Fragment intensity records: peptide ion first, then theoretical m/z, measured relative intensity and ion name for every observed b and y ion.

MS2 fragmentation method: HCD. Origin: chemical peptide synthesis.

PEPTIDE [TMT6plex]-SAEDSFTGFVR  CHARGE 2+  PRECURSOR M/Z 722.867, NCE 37
175.119	84	y1
274.187	8	y2
317.202	29	b1
388.239	15	b2
421.256	4	y3
478.277	11	y4
517.282	23	b3
579.325	8	y5
632.309	77	b4
719.341	45	b5
726.393	8	y6
813.425	100	y7
866.409	24	b6
928.452	21	y8
967.457	13	b7
1024.479	47	b8
1057.495	11	y9
1128.532	18	y10
1171.547	20	b9

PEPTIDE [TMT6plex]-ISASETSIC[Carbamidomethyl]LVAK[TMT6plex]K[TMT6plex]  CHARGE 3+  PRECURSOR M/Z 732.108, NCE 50
343.254	100	b1
376.276	85	y1
402.789	4	y3(2+)
430.286	81	b2
501.323	74	b3
588.355	73	b4
717.398	88	b5
733.534	20	y2
804.571	27	y3
818.446	49	b6
903.639	13	y4
905.478	51	b7
1016.723	5	y5
1018.562	12	b8
1178.592	9	b9

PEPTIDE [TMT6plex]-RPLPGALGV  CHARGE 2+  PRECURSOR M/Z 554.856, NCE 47
118.086	40	y1
175.108	52	y2
288.192	6	y3
347.234	18	b4(2+)
375.745	100	b5(2+)
386.271	61	b1
411.263	48	b6(2+)
467.805	9	b7(2+)
483.324	7	b2
496.316	5	b8(2+)
513.303	14	y6
596.408	12	b3
693.461	3	b4
750.482	47	b5
821.519	30	b6
991.625	2	b8

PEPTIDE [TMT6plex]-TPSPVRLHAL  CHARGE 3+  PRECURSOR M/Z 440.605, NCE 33
132.102	15	y1
203.139	15	y2
331.218	27	b1
340.198	3	y3
403.256	10	y7(2+)
434.266	37	b6(2+)
490.808	43	b7(2+)
495.298	3	y9(2+)
515.303	18	b3
559.338	100	b8(2+)
594.856	18	b9(2+)
609.383	4	y5
708.452	4	y6
711.424	2	b5
805.504	10	y7
892.536	1	y8

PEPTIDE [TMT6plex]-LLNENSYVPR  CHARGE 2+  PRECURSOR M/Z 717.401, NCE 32
175.119	35	y1
272.172	75	y2
343.254	100	b1
371.240	13	y3
456.338	46	b2
534.303	11	y4
570.381	26	b3
621.336	16	y5
699.424	43	b4
735.378	49	y6
813.467	25	b5
864.421	19	y7
900.499	67	b6
978.464	59	y8
1063.562	77	b7
1091.548	95	y9
1162.631	58	b8